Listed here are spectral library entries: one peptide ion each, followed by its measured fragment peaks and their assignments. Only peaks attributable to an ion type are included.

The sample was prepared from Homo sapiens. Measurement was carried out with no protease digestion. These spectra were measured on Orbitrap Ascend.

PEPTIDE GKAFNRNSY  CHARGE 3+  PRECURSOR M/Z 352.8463
120.0809 (316) [b(3)-H2O++]
136.0759 (999) [immonium Y]
169.0975 (90) [b(2)-NH3]
182.0816 (249) [y(1)]
186.1240 (285) [b(2)]
239.1507 (106) [b(3)-H2O]
257.1612 (76) [b(3)]
269.1136 (67) [y(2)]
472.2289 (57) [internal NRNS]
489.2573 (147) [internal AFNR]
532.2618 (75) [internal FNRN]
539.2574 (70) [y(4)]
674.3741 (89) [b(6)]
788.4191 (128) [b(7)]
854.3796 (70) [y(7)-NH3]
857.4358 (54) [b(8)-H2O]
Certainty: confident

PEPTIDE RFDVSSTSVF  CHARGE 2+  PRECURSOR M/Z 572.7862
120.0808 (416) [immonium F]
166.0864 (399) [y(1)]
419.2054 (47) [b(3)]
518.2751 (56) [b(4)]
587.2969 (64) [b(5)-H2O]
605.3055 (47) [b(5)]
674.3282 (104) [b(6)-H2O]
692.3346 (83) [b(6)]
775.3722 (66) [b(7)-H2O]
793.3866 (65) [b(7)]
852.4216 (58) [a(8)]
862.4060 (999) [b(8)-H2O]
880.4172 (481) [b(8)]
951.4911 (256) [a(9)]
979.4879 (311) [b(9)]
Certainty: confident

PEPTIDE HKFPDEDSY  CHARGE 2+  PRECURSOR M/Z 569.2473
110.0714 (138) [immonium H]
136.0758 (170) [immonium Y]
175.0718 (25) [internal DS-CO]
182.0815 (251) [y(1)]
203.0663 (32) [internal DS]
213.0872 (72) [internal PD]
227.0664 (19) [internal DE-H2O]
245.0771 (19) [internal DE]
248.1509 (88) [b(2)-H2O]
251.1031 (34) [y(2)-H2O]
266.1615 (125) [b(2)]
269.1135 (228) [y(2)]
342.1299 (33) [internal PDE]
366.1305 (24) [y(3)-H2O]
368.6746 (27) [b(6)-H2O++]
395.2196 (83) [b(3)-H2O]
413.2300 (138) [b(3)]
457.1574 (63) [internal PDED]
489.1974 (17) [internal FPDE]
544.1913 (22) [internal PDEDS]
607.2979 (24) [b(5)-H2O]
625.3110 (167) [b(5)]
707.2510 (27) [y(6)-H2O]
725.2630 (70) [y(6)]
736.3408 (44) [b(6)-H2O]
754.3539 (220) [b(6)]
851.3701 (157) [b(7)-H2O]
854.3202 (38) [y(7)-H2O]
869.3799 (543) [b(7)]
872.3325 (117) [y(7)]
928.4144 (97) [a(8)]
938.4025 (319) [b(8)-H2O]
956.4124 (538) [b(8)]
982.4158 (26) [y(8)-H2O]
1000.4288 (92) [y(8)]
1137.4856 (999) [prec]
Certainty: confident